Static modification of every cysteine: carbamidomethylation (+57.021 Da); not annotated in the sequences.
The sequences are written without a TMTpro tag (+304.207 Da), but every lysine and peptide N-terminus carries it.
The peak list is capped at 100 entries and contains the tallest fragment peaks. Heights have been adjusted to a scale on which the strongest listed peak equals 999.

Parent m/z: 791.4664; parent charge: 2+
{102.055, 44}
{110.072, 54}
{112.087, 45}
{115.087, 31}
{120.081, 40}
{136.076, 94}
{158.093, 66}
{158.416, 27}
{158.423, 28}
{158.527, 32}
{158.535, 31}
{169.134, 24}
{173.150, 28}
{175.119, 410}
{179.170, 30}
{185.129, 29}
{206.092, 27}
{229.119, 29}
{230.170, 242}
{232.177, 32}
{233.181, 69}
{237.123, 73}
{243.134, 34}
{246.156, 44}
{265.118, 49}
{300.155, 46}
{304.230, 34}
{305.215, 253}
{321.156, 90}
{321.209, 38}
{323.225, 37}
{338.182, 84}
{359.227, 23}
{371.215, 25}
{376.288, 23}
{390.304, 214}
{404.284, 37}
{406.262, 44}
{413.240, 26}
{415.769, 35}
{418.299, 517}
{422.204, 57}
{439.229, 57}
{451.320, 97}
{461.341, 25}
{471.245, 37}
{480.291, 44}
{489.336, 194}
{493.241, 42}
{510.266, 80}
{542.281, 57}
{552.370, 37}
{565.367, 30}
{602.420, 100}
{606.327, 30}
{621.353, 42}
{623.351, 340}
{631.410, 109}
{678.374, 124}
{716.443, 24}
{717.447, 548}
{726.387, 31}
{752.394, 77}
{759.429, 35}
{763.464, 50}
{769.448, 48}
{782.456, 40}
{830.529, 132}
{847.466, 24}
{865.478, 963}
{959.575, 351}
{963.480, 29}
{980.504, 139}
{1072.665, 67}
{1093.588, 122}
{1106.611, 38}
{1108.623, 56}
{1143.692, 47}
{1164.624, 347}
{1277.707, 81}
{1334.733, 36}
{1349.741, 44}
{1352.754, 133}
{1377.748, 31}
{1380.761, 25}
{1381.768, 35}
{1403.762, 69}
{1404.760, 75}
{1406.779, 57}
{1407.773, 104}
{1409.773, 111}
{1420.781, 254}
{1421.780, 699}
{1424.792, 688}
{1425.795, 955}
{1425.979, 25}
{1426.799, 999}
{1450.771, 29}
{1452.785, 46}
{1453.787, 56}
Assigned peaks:
102.06  imm. E
112.09  imm. R-NH3
136.08  imm. Y
158.09  y1-NH3
175.12  y1
185.13  internal AL
229.12  internal LD
237.12  internal TY-CO
243.13  internal IE
265.12  internal TY
300.16  internal ALD
305.22  tag ion
321.16  y2-NH3
338.18  y2
390.30  a1
413.24  internal ALDI
418.30  b1
422.20  y3-NH3
439.23  y3
461.34  a2
471.25  internal LDIE
489.34  b2
493.24  y4-NH3
510.27  y4
602.42  b3
606.33  y5-NH3
623.35  y5
717.45  b4
752.39  y6
782.46  p-H2O++
830.53  b5
847.47  y7-H2O
865.48  y7
959.58  b6
963.48  y8-NH3
980.50  y8
1072.67  b7
1093.59  y9
1143.69  b8
1164.62  y10
Match: LALDIEIATYR, probability 75%; or LALDLEIATYR, probability 25%
The sequence fits with Ile and with Leu.

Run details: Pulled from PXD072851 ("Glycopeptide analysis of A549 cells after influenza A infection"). Experimental condition: organism: Homo sapiens; influenza A virus; strain: A549; material: cells; fraction: F13. Enzymatic digestion was performed using trypsin. Note that fragmentation was by HCD.